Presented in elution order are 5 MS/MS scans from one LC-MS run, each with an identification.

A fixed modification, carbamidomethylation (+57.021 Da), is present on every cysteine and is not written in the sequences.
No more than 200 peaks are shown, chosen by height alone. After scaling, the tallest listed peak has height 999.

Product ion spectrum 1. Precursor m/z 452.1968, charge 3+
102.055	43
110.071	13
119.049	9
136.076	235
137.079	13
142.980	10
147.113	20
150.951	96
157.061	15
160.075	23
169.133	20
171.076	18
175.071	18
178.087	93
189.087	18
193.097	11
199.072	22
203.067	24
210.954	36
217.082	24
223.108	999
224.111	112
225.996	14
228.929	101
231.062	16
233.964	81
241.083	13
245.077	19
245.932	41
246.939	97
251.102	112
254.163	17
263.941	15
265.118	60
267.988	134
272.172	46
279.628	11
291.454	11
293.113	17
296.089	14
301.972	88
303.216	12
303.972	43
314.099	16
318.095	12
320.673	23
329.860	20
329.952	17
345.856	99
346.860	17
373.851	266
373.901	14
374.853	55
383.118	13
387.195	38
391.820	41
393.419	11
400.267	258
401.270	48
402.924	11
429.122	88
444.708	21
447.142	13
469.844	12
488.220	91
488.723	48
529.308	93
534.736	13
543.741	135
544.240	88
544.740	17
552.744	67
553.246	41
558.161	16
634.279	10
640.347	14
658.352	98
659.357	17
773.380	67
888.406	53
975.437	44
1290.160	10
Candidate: SYESDDEEPRK (99%)
Ions assigned: y1 147.11 | y2 303.22 | y3 400.27 | y4 529.31 | y5 658.35 | y6 773.38 | y6^2 387.20 | y7 888.41 | y7^2 444.71 | y8 975.44 | y8^2 488.22 | y9^2 552.74 | y10^2 634.28 | b2 251.10 | y5-H2O 640.35 | y5-H2O^2 320.67 | y9-H2O^2 543.74 | a2 223.11 | internal SD-CO 175.07 | internal ES-CO 189.09 | internal ES-H2O 199.07 | internal SD 203.07 | internal ES 217.08 | internal DD 231.06 | internal DE 245.08 | internal PR 254.16 | internal YE-CO 265.12 | internal YE 293.11 | internal SDD 318.10 | imm. E 102.06 | imm. Y 136.08 | imm. Y isotope 137.08 | a2 isotope 224.11 | y3 isotope 401.27 | y8^2 isotope 488.72 | y9-H2O^2 isotope 544.24 | y9-H2O^2 2nd isotope 544.74 | y9^2 isotope 553.25 | y5 isotope 659.36

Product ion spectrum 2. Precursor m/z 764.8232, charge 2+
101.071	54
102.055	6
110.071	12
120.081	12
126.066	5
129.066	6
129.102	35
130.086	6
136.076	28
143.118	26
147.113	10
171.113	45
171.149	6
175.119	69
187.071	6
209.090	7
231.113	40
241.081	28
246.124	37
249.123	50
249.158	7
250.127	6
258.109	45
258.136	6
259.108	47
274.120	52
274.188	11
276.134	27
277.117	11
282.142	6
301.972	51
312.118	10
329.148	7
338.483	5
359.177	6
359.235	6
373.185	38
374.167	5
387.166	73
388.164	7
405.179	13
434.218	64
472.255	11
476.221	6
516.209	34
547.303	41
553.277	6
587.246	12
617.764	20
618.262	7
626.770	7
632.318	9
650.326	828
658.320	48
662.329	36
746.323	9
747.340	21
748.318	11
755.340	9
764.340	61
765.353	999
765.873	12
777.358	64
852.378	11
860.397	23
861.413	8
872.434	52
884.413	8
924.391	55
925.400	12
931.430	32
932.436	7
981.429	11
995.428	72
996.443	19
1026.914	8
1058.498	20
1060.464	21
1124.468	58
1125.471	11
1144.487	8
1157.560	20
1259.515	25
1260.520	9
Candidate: EFQEAM(ox)DDICVR (99%)
Ions assigned: y1 175.12 | y2 274.19 | y3 434.22 | y4 547.30 | y5 662.33 | y6 777.36 | y7 924.39 | y8 995.43 | y9 1124.47 | y10^2 626.77 | b2 277.12 | b3 405.18 | y7-CH4SO 860.40 | y8-CH4SO 931.43 | y10-H2O^2 617.76 | b2-H2O 259.11 | b3-H2O 387.17 | b4-H2O 516.21 | b5-H2O 587.25 | a1 102.06 | a2 249.12 | internal QEA 329.15 | imm. Q 101.07 | imm. F 120.08 | a2 isotope 250.13 | y10-H2O^2 isotope 618.26 | y7 isotope 925.40 | y8-CH4SO isotope 932.44 | y9 isotope 1125.47

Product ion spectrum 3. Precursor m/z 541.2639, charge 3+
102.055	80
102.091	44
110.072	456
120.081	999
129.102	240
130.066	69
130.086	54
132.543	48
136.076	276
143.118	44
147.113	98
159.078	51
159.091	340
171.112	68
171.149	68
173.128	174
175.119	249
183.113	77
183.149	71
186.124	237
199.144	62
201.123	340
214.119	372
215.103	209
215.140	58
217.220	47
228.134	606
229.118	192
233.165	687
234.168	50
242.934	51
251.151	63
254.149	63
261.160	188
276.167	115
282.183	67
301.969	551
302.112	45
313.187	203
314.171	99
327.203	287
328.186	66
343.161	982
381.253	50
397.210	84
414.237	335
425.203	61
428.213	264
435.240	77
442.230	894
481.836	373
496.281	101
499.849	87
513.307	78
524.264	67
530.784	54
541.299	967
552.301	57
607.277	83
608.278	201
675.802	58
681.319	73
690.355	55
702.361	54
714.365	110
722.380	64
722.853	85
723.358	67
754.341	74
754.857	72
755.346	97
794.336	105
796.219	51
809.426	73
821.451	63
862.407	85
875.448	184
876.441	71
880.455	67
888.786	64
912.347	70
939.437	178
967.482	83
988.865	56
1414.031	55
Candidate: IFGDLHGQFGDLM(ox)R (99%)
Ions assigned: y1 175.12 | y3 435.24 | y8 939.44 | y12^2 681.32 | y13^2 754.86 | b2 261.16 | y6-CH4SO 690.36 | y13-CH4SO^2 722.85 | a2 233.17 | imm. H 110.07 | imm. F 120.08 | a2 isotope 234.17 | y13-CH4SO^2 isotope 723.36

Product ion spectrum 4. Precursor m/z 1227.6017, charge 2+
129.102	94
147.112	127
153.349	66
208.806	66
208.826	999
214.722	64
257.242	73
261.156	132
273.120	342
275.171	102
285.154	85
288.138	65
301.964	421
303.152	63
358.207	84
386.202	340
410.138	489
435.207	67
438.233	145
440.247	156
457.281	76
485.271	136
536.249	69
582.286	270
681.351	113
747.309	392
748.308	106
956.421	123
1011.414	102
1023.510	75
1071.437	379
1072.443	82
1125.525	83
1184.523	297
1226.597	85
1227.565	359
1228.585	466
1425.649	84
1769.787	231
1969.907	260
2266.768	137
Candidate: TGNLVSLSEQQLIDCDVGTYNK (90%)
Ions assigned: y1 147.11 | y2 261.16 | y5 582.29 | y6 681.35 | y8 956.42 | y9 1071.44 | y10 1184.52 | y12 1425.65 | y15 1769.79 | y17 1969.91 | b3 273.12 | b4 386.20 | b5 485.27 | y1-H2O 129.10 | a4 358.21 | internal GNL 285.15 | y9 isotope 1072.44

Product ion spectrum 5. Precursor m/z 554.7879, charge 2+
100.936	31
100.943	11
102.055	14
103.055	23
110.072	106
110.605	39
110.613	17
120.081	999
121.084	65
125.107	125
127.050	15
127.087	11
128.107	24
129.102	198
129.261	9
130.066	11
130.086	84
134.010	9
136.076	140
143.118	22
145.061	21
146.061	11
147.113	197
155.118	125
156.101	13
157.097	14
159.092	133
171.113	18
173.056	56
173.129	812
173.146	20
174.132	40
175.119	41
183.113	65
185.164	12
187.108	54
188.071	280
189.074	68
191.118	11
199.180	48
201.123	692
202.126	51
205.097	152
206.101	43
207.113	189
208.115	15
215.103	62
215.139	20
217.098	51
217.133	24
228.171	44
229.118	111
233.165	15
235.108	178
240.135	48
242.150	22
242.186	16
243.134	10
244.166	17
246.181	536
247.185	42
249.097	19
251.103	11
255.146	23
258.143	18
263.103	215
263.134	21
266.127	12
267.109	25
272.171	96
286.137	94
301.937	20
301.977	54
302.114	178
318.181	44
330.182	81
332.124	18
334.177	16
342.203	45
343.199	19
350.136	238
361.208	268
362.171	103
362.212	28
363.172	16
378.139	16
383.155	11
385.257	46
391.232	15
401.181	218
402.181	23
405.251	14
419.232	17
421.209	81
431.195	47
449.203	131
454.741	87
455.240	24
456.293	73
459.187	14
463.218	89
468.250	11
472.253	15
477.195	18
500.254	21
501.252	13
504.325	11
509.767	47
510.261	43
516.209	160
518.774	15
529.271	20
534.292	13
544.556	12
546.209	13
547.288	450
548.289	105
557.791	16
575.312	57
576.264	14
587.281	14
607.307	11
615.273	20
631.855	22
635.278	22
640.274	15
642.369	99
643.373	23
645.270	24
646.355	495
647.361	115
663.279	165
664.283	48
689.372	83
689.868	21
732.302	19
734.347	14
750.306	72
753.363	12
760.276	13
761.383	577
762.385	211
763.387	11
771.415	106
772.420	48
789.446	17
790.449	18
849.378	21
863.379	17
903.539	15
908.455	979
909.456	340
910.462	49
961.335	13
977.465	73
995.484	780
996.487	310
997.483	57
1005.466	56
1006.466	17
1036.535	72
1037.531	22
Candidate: LSFDVWDVK (99%)
Ions assigned: y1 147.11 | y2 246.18 | y3 361.21 | y4 547.29 | y5 646.36 | y6 761.38 | y7 908.46 | y8 995.48 | b2 201.12 | b4 463.22 | y1-H2O 129.10 | y1-NH3 130.09 | y2-H2O 228.17 | y3-H2O 343.20 | y4-H2O 529.27 | y8-H2O 977.47 | b2-H2O 183.11 | b3-H2O 330.18 | a2 173.13 | internal DV-CO 187.11 | internal SF-CO 207.11 | internal DV 215.10 | internal SF-H2O 217.10 | internal SF 235.11 | internal FD 263.10 | internal WD 302.11 | internal SFD-H2O 332.12 | internal SFD 350.14 | internal FDV 362.17 | internal DVW 401.18 | internal SFDV 449.20 | internal VWDV 500.25 | internal DVWD 516.21 | imm. F 120.08 | imm. W 159.09 | imm. F isotope 121.08 | a2 isotope 174.13 | b2 isotope 202.13 | internal SF-CO isotope 208.12 | y2 isotope 247.19 | y3 isotope 362.21 | internal FDV isotope 363.17 | internal DVW isotope 402.18 | internal VWDV isotope 501.25 | y4 isotope 548.29 | y5 isotope 647.36 | y6 isotope 762.39 | y6 2nd isotope 763.39 | y7 isotope 909.46 | y7 2nd isotope 910.46 | y8 isotope 996.49 | y8 2nd isotope 997.48
Another precursor seems to contribute: DGLDIIQHEWALPR, 3+, precursor 554.96. Ions: b2 173.06 | y1 175.12 | y2 272.17 | b3 286.14 | y3 385.26 | y4 456.29 | y5 642.37 | y6 771.42 | y8 1036.54

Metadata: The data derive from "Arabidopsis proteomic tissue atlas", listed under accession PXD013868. The specimen is from Arabidopsis thaliana. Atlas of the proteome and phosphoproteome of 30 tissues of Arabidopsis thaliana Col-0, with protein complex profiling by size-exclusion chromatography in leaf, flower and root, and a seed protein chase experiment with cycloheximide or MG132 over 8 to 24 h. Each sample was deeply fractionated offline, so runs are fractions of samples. Sample conditions: strain: Columbia-0; genotype: wild type. Proteolysis: trypsin. Data were collected with HCD fragmentation on Q Exactive HF.